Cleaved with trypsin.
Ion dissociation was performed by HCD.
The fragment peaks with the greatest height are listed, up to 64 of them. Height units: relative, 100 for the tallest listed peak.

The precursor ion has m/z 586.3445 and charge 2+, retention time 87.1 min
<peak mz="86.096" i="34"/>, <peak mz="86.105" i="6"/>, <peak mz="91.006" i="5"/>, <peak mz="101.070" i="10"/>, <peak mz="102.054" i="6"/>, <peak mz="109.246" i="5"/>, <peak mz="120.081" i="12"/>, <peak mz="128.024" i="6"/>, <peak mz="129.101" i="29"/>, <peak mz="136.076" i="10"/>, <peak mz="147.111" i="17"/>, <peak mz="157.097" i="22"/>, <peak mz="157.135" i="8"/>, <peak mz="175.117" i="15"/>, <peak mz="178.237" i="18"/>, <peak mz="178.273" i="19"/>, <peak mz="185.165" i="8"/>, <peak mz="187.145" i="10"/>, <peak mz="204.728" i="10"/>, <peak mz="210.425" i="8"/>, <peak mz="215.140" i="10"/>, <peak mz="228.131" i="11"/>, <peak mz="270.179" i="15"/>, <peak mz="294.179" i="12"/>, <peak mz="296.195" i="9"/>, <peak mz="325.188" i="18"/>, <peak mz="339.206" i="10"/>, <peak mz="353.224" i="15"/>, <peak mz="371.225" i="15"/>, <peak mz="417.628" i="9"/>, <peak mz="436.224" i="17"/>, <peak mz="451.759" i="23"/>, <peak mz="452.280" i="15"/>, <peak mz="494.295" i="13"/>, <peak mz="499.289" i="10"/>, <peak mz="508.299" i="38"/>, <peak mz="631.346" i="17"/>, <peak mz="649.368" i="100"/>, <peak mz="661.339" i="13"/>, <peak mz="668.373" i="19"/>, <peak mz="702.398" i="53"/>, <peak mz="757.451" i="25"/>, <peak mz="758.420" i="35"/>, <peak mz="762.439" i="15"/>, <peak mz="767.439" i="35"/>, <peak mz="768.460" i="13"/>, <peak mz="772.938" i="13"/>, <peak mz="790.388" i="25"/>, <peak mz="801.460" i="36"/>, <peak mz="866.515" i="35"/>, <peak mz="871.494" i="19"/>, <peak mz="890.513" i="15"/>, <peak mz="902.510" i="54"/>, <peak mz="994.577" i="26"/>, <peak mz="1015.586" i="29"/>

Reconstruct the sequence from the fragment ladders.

A neutral mass of 1170.674 Da follows from the precursor at m/z 586.3445 with charge 2+.

y series (read from the C-terminus; start 19.018, water plus a proton):
y1 147.111: +128.093 = K
y2 294.179: +147.068 = F
y4 494.295: +200.116 = a gap (could be L/I + S, or T + V, in either order)
y5 631.346: +137.051 = H
y6 702.398: +71.052 = A
y7 801.460: +99.062 = V
y8 902.510: +101.050 = T
y9 1015.586: +113.076 = L/I
Last y -> MH+ (whole peptide): 156.10 = a gap (could be R, or G + V, in either order)

The b-ion series, read from the N-terminus, with a start of 1.007 (one proton):
b ion 157.097: +156.090 = a gap (could be R, or G + V, in either order)
b ion 270.179: +113.082 = L/I
b ion 371.225: +101.046 = T

What the steps support is [gap 156.090]LTVAH[gap 200.116]FK; they leave the rest open. L = Leu or Ile.

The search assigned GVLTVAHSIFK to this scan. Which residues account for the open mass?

GV weighs 156.090, for the gap of 156.090.
SI weighs 200.116, for the gap of 200.116.
The peptide's calculated mass is 1170.676 Da.

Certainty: firm
Peak labels: {"y1+": 147.11, "y2+": 294.18, "y4+": 494.30, "y5+": 631.35, "y6+": 702.40, "y7+": 801.46, "y8+": 902.51, "y8++": 451.76, "y9+": 1015.59, "y9++": 508.30, "b2+": 157.10, "b3+": 270.18, "b4+": 371.23, "y9-H2O++": 499.29, "b4-H2O+": 353.22, "b5-H2O+": 452.28, "a2+": 129.10, "internal LT-CO": 187.15, "internal LT": 215.14, "Imm-L/I": 86.10, "Imm-F": 120.08}